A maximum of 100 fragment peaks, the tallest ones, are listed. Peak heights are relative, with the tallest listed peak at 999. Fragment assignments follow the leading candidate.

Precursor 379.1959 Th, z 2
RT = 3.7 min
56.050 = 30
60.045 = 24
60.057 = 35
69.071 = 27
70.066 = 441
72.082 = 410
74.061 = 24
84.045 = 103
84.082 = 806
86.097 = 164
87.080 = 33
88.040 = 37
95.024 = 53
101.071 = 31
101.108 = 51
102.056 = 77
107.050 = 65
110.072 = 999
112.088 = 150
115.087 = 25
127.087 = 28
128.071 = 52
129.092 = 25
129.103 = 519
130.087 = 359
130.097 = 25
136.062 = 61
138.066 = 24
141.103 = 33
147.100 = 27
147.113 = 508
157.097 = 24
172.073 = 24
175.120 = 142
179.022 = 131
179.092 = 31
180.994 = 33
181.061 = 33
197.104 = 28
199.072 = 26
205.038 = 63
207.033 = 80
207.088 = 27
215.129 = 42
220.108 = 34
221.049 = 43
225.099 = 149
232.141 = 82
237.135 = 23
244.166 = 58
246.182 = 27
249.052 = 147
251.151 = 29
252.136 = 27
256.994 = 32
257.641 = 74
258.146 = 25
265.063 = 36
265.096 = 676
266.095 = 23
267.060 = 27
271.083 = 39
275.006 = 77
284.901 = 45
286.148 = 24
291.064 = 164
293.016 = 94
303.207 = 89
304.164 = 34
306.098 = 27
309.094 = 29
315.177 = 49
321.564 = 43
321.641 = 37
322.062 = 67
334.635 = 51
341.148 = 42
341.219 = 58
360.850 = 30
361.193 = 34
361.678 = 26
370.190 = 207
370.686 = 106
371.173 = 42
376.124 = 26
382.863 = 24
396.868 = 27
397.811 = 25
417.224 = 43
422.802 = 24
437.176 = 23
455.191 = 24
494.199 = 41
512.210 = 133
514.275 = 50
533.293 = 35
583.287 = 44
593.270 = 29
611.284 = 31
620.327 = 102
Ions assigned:
imm H: 110.072
imm K-NH3: 84.082
y1-H2O: 129.103
y1: 147.113
imm V: 72.082
y1-NH3: 130.087
precursor-H2O^2+: 370.190
b2: 225.099
b5: 512.210
precursor-NH3^2+: 370.686
imm E-H2O: 84.045
y6: 620.327
y3: 303.207
imm E: 102.056
imm K: 101.108
a6: 583.287
b5-H2O: 494.199
y5: 533.293
b6: 611.284
b6-H2O: 593.270
a2: 197.104
b2-H2O: 207.088
y2: 246.182
y5-H2O^2+: 258.146
imm T: 74.061
imm S: 60.045
b4: 455.191
b4-H2O: 437.176
Call: HSTEGVK (98%)
PTMs: none
Formula: C31H52N10O12
Precursor error: +0.8 ppm
Bond coverage: 5 of 6
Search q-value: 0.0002
Protein: Poly(A) polymerase alpha (PAPOLA, P51003)
Protein positions: 508-514
Taxon: Homo sapiens
Precursor neutral mass: 756.377 Da
Order not shown by the fragments: T3-E4

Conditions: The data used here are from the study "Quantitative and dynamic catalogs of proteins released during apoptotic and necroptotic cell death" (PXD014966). Organism of origin: Homo sapiens. The sample: time: 7 h; method: label-free. For digestion, trypsin was used. Fragmented using HCD.